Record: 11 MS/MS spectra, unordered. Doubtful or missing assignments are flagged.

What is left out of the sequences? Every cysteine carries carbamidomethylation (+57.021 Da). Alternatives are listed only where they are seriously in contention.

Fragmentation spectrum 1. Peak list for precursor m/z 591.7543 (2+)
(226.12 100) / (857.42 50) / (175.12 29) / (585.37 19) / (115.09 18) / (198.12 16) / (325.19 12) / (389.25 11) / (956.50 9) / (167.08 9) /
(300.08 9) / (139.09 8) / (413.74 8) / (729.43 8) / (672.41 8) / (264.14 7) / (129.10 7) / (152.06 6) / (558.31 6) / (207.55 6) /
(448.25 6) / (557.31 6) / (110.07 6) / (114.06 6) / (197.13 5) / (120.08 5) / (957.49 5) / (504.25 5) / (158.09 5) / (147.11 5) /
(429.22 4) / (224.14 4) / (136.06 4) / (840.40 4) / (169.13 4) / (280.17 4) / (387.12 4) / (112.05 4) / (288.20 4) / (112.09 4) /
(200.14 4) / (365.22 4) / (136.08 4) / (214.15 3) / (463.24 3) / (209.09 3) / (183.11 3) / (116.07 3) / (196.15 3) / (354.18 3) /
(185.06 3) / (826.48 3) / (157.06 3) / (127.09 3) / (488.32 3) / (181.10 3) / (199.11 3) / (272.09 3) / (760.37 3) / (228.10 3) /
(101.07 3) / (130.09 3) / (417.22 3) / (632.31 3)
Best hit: (ac)-ADS(ph)DSPVTLR
How sure: 80%
Alternatives: (ac)-ADSDS(ph)PVTLR, probability 15%
Observed mass: 1181.494 Da
Peak assignments for the first candidate:
* 112.09 = Imm-R-NH3
* 114.06 = b1
* 158.09 = y1-NH3
* 175.12 = y1
* 288.20 = y2
* 389.25 = y3
* 488.32 = y4
* 585.37 = y5
* 672.41 = y6

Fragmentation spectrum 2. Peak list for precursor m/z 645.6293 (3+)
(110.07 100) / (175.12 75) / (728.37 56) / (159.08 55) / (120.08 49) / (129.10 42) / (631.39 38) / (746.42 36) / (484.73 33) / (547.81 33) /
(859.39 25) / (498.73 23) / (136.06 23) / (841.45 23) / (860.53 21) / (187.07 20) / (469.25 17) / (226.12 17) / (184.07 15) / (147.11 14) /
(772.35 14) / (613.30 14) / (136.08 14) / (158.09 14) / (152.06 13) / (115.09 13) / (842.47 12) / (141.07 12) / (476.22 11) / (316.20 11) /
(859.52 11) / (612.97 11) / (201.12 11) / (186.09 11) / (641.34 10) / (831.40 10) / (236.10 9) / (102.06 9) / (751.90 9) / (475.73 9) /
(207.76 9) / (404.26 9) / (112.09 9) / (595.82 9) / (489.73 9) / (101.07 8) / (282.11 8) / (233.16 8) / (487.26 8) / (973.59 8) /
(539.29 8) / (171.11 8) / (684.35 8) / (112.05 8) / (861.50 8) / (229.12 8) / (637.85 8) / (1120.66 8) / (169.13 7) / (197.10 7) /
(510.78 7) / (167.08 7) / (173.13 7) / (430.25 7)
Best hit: ERGDSINSHISAT(ph)PSQR
How sure: 70%
Alternatives: ERGDSINSHIS(ph)ATPSQR, probability 10%; ERGDSINSHISATPS(ph)QR, probability 5%
Observed mass: 1933.866 Da
Peak assignments for the first candidate:
* 101.07 = Imm-Q
* 102.06 = a1
* 110.07 = Imm-H
* 112.09 = Imm-R-NH3
* 158.09 = y1-NH3
* 175.12 = y1
* 469.25 = y4-H2O
* 487.26 = y4
* 489.73 = b9-H2O++
* 498.73 = b9++
* 612.97 = precursor-H3PO4+++
* 641.34 = y6-H3PO4
* 728.37 = y7-H3PO4
* 772.35 = b7
* 831.40 = a8
* 841.45 = y8-H3PO4
* 859.39 = b8

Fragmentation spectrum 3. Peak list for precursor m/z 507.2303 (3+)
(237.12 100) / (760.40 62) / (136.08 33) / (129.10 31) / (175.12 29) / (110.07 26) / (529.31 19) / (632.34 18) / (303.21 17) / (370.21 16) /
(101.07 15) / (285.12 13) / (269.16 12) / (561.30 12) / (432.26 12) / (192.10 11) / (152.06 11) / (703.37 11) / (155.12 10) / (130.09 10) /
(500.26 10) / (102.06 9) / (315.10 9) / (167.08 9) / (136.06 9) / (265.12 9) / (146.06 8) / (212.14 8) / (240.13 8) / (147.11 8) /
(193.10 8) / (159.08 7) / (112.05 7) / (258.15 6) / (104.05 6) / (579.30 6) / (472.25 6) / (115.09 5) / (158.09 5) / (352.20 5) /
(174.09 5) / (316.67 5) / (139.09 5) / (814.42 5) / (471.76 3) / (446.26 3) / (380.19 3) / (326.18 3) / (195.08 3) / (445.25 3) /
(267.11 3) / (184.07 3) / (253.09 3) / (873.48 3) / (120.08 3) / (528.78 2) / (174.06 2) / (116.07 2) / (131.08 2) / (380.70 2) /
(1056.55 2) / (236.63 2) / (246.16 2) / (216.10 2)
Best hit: TYTGGS(ph)IGAAEEKR
How sure: 99%
Alternatives: none
Chemical formula: C60H99N18O26P
Observed mass: 1518.669 Da
Peak assignments:
* 102.06 = Imm-E
* 131.08 = TG-CO internal
* 136.08 = Imm-Y
* 158.09 = y1-NH3
* 159.08 = TG internal
* 175.12 = y1
* 216.10 = TGG internal
* 237.12 = a2
* 240.13 = EK-H2O internal
* 258.15 = EK internal
* 265.12 = b2
* 303.21 = y2
* 316.67 = y5++
* 380.70 = y7++
* 432.26 = y3
* 471.76 = y9-H3PO4++
* 500.26 = y10-H3PO4++
* 528.78 = y11-H3PO4++
* 561.30 = y4
* 579.30 = y12-H3PO4++
* 632.34 = y5
* 703.37 = y6
* 760.40 = y7
* 873.48 = y8
* 1056.55 = y11-H3PO4

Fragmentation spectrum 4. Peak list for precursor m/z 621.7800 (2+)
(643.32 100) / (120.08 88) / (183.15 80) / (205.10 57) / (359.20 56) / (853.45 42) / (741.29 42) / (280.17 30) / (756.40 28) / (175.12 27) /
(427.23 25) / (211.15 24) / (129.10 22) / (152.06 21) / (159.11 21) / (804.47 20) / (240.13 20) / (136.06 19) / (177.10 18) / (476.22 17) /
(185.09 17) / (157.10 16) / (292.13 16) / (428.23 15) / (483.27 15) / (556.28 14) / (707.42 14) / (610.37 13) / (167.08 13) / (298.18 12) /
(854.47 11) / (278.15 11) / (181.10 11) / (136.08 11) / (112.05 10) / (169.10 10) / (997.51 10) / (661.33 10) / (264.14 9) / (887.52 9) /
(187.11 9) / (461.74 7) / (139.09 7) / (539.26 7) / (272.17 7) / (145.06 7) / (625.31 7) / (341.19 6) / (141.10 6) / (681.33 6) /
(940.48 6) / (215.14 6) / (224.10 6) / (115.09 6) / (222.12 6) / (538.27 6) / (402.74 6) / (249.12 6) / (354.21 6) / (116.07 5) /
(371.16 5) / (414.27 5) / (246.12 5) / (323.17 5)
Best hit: FGSPISQS(ph)PSR
How sure: 98%
Alternatives: none
Chemical formula: C50H80N15O20P
Observed mass: 1241.545 Da
Peak assignments:
* 120.08 = Imm-F
* 145.06 = GS internal
* 157.10 = SP-CO internal
* 167.08 = SP-H2O internal
* 175.12 = y1
* 177.10 = a2
* 183.15 = PI-CO internal
* 185.09 = SP internal
* 205.10 = b2
* 211.15 = PI internal
* 264.14 = a3
* 280.17 = SPI-H2O internal
* 292.13 = b3
* 298.18 = SPI internal
* 359.20 = y3
* 427.23 = y8-H3PO4++
* 428.23 = y4-H3PO4
* 476.22 = y8++
* 556.28 = y5-H3PO4
* 643.32 = y6-H3PO4
* 741.29 = y6
* 756.40 = y7-H3PO4
* 853.45 = y8-H3PO4
* 940.48 = y9-H3PO4
* 997.51 = y10-H3PO4

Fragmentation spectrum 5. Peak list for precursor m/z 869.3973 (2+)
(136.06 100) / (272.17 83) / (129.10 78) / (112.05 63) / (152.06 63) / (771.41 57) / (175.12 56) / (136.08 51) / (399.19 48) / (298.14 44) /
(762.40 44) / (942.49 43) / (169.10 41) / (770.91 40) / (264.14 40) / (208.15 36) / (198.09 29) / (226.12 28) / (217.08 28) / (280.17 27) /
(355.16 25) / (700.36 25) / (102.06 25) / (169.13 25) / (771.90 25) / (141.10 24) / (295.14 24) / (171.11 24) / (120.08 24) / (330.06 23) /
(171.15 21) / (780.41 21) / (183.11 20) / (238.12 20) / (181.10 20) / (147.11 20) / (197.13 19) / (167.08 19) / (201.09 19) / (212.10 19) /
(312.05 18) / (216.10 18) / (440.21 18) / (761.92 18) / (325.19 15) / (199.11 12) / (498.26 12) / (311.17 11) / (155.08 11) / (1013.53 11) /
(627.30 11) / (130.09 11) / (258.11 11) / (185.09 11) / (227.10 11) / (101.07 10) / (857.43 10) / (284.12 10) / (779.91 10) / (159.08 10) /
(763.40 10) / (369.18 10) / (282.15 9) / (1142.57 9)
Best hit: TDVT(ph)VEAPAAAEEQVK
How sure: 75%
Alternatives: T(ph)DVTVEAPAAAEEQVK, probability 15%
Observed mass: 1736.780 Da
Peak assignments for the first candidate:
* 101.07 = Imm-Q
* 102.06 = Imm-E
* 129.10 = y1-H2O
* 130.09 = y1-NH3
* 147.11 = y1
* 217.08 = b2
* 298.14 = b3-H2O
* 399.19 = b4-H3PO4
* 498.26 = b5-H3PO4
* 627.30 = b6-H3PO4
* 942.49 = y9
* 1013.53 = y10
* 1142.57 = y11

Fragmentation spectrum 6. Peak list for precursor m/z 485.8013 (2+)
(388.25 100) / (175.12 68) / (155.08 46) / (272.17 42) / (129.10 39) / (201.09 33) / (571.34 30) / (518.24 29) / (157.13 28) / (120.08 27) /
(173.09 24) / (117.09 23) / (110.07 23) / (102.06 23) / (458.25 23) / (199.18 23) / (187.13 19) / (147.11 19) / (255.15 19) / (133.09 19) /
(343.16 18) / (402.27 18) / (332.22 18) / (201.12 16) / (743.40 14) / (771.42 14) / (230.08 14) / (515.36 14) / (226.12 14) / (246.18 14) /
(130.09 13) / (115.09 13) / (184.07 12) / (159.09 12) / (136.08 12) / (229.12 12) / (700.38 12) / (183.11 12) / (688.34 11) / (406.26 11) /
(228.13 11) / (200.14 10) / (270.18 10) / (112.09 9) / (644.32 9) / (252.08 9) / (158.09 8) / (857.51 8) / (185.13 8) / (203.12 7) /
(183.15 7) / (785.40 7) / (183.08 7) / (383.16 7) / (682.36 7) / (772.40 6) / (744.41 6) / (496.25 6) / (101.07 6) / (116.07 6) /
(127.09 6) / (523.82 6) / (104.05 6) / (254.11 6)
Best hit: IDNIIGVVK
How sure: 90%
Alternatives: none
Chemical formula: C44H79N11O13
Observed mass: 969.588 Da
Peak assignments:
* 129.10 = y1-H2O
* 130.09 = y1-NH3
* 147.11 = y1
* 201.12 = a2
* 229.12 = b2
* 246.18 = y2
* 343.16 = b3
* 402.27 = y4
* 515.36 = y5
* 857.51 = y8

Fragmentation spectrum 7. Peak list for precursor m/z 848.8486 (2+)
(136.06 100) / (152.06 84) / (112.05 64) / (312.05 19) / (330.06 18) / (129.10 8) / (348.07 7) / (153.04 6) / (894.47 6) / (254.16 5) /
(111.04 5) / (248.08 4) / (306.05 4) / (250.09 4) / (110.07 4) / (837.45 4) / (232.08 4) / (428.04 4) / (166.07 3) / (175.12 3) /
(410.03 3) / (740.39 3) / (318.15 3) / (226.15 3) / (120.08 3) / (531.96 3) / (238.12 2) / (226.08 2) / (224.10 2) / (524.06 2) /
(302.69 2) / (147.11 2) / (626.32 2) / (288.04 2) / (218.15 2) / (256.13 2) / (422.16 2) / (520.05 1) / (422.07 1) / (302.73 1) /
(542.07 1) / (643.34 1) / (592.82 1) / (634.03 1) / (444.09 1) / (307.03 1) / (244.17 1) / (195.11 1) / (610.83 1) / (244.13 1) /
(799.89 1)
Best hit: SAT(ph)PGT(ph)QGPPPEAQAK
How sure: 40%
Alternatives: S(ph)AT(ph)PGTQGPPPEAQAK, probability 25%; S(ph)ATPGT(ph)QGPPPEAQAK, probability 20%
Observed mass: 1695.683 Da
Peak assignments for the first candidate:
* 129.10 = y1-H2O
* 147.11 = y1
* 218.15 = y2
* 626.32 = y6-NH3
* 643.34 = y6
* 740.39 = y7
* 837.45 = y8
* 894.47 = y9

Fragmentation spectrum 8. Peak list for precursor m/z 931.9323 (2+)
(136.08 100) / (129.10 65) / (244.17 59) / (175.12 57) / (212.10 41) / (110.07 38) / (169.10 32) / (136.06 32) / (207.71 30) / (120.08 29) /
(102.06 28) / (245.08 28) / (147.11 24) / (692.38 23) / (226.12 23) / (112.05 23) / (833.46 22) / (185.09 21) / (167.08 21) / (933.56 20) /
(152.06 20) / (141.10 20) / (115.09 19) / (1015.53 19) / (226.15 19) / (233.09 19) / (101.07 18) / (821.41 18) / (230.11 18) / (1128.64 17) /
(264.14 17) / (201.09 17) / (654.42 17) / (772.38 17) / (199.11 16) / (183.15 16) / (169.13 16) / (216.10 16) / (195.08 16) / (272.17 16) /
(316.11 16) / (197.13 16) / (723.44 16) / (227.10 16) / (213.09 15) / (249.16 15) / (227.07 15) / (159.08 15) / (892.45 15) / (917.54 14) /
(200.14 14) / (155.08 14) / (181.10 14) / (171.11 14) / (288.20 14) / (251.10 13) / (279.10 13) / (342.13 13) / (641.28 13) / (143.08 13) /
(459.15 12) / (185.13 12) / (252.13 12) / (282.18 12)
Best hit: EDYSAAPNPPS(ph)PSLLPK
How sure: 85%
Alternatives: none
Chemical formula: C80H124N19O30P
Observed mass: 1861.850 Da
Peak assignments:
* 102.06 = a1
* 129.10 = y1-H2O
* 136.08 = Imm-Y
* 147.11 = y1
* 212.10 = SAA-H2O internal
* 226.15 = y2-H2O
* 227.07 = b2-H2O
* 230.11 = SAA internal
* 244.17 = y2
* 245.08 = b2
* 654.42 = y6
* 723.44 = y7-H3PO4
* 821.41 = y7
* 917.54 = y9-H3PO4
* 1015.53 = y9
* 1128.64 = y11-H3PO4

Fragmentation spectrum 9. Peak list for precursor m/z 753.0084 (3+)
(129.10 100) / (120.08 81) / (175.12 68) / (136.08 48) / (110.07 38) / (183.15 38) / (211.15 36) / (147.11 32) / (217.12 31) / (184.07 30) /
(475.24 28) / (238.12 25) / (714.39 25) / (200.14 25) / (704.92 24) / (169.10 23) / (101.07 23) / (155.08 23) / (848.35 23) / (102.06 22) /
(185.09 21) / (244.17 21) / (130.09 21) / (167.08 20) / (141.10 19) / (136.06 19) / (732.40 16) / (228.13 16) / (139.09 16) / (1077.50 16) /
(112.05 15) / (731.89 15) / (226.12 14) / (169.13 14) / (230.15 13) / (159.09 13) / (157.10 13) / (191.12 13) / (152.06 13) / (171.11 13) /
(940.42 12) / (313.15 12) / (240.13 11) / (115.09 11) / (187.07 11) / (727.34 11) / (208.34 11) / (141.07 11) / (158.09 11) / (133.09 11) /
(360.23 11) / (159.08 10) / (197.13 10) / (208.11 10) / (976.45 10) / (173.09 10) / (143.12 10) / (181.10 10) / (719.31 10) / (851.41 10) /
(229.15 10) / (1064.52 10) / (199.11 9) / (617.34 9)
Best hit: KGES(ph)QTNIEITKEEDWNR
How sure: 60%
Alternatives: KGESQT(ph)NIEITKEEDWNR, probability 30%
Observed mass: 2256.003 Da
Peak assignments for the first candidate:
* 101.07 = Imm-Q
* 102.06 = Imm-E
* 158.09 = y1-NH3
* 159.09 = Imm-W
* 169.10 = b2-NH3
* 175.12 = y1
* 475.24 = y3
* 719.31 = y5
* 727.34 = b7-H3PO4
* 848.35 = y6
* 976.45 = y7
* 1077.50 = y8

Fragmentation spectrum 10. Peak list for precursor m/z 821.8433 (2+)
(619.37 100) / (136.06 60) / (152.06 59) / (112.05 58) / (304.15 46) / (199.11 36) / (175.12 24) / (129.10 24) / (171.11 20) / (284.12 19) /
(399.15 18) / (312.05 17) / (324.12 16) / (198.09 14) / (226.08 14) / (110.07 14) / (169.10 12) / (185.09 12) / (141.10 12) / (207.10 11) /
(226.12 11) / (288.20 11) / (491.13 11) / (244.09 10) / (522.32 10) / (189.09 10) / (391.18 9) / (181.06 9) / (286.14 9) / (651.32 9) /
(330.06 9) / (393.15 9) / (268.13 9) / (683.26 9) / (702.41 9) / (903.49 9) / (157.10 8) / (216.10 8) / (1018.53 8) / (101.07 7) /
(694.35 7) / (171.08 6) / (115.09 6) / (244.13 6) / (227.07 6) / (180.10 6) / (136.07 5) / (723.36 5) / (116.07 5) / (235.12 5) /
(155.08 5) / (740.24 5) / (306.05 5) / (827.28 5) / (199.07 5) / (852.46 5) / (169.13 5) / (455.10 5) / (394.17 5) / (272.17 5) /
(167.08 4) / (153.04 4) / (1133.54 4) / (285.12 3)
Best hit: QDPADDSNT(ph)PPHLR
How sure: 95%
Alternatives: QDPADDS(ph)NTPPHLR, probability 5%
Chemical formula: C64H100N21O28P
Observed mass: 1641.672 Da
Peak assignments for the first candidate:
* 101.07 = a1
* 110.07 = Imm-H
* 175.12 = y1
* 216.10 = a2
* 226.08 = b2-H2O
* 227.07 = b2-NH3
* 244.09 = b2
* 284.12 = DPA internal
* 288.20 = y2
* 324.12 = b3-NH3
* 399.15 = DPAD internal
* 522.32 = y4
* 619.37 = y5
* 651.32 = y12-H3PO4++
* 903.49 = y8-H3PO4
* 1133.54 = y10-H3PO4

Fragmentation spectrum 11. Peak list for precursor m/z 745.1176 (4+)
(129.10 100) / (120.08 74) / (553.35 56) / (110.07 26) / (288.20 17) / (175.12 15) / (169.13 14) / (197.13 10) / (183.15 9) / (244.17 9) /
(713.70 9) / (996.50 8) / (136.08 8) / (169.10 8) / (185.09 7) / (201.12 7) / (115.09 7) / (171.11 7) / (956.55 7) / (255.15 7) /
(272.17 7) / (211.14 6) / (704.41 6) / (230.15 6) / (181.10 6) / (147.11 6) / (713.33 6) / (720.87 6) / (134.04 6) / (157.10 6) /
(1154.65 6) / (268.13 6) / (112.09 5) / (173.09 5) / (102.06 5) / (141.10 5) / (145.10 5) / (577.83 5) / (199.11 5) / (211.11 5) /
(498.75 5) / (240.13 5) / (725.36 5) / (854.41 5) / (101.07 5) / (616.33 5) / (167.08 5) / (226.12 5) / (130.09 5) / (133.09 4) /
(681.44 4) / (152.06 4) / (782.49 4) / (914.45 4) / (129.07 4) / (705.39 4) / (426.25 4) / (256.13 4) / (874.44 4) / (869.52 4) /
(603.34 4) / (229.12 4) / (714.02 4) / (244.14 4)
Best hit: RSSIHQQQQHNGGPTS(ph)PTSSTKPALPR
How sure: 50%
Alternatives: RSS(ph)IHQQQQHNGGPTSPTSSTKPALPR, probability 25%; RSSIHQQQQHNGGPT(ph)SPTSSTKPALPR, probability 10%; RS(ph)SIHQQQQHNGGPTSPTSSTKPALPR, probability 5%
Observed mass: 2976.441 Da
Peak assignments for the first candidate:
* 101.07 = Imm-Q
* 110.07 = Imm-H
* 112.09 = Imm-R-NH3
* 175.12 = y1
* 244.14 = b2
* 255.15 = y2-NH3
* 256.13 = GPT internal
* 272.17 = y2
* 426.25 = b4-H2O
* 553.35 = y5
* 577.83 = y11++
* 681.44 = y6
* 782.49 = y7
* 869.52 = y8
* 874.44 = y17++
* 956.55 = y9
* 1154.65 = y11

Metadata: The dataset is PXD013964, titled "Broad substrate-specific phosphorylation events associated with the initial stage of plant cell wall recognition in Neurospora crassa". The sample comes from Neurospora crassa. Digestion protease: trypsin. The instrument was Q Exactive.